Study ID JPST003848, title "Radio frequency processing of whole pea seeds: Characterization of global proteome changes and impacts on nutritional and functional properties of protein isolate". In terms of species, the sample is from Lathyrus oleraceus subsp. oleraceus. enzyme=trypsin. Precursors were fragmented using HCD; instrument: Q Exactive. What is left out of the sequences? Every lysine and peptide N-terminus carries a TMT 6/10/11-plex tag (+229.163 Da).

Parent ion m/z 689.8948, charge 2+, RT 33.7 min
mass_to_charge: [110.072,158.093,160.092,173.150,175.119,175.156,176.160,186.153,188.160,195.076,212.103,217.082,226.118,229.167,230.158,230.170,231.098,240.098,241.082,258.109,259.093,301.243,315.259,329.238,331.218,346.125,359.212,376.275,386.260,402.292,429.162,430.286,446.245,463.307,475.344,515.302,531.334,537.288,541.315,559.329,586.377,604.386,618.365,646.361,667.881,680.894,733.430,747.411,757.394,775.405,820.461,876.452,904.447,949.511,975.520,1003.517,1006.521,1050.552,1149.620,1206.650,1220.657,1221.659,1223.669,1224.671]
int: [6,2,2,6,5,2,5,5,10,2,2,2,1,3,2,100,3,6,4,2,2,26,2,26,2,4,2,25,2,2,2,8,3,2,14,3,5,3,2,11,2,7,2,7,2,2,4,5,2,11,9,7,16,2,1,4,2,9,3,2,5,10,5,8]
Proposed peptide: VTESEEVK
Chance of being right: 99%
Precursor error: -0.5 ppm | Intensity explained: 73% | Bonds covered: 7 of 7 | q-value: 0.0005 | Protein match: Low-temperature-induced 65 kDa protein (KIW84_012911, A0A9D5BIT4) | Measured neutral mass: 1377.775 Da | Order not shown by the fragments: none
Fragment matches: internal-ES = 217.082, whole tag = 230.170, internal-TE = 231.098, internal-EE-H2O = 241.082, internal-EE = 259.093, a1 = 301.243, b1 = 329.238, internal-ESE = 346.125, y1 = 376.275, a2 = 402.292, b2 = 430.286, y2 = 475.344, a3 = 531.334, b3-H2O = 541.315, b3 = 559.329, y3-H2O = 586.377, y3 = 604.386, a4 = 618.365, b4 = 646.361, prec-H2O^2+ = 680.894, y4 = 733.430, a5 = 747.411, b5-H2O = 757.394, b5 = 775.405, y5 = 820.461, a6 = 876.452, b6 = 904.447, y6 = 949.511, a7 = 975.520, b7 = 1003.517, y7 = 1050.552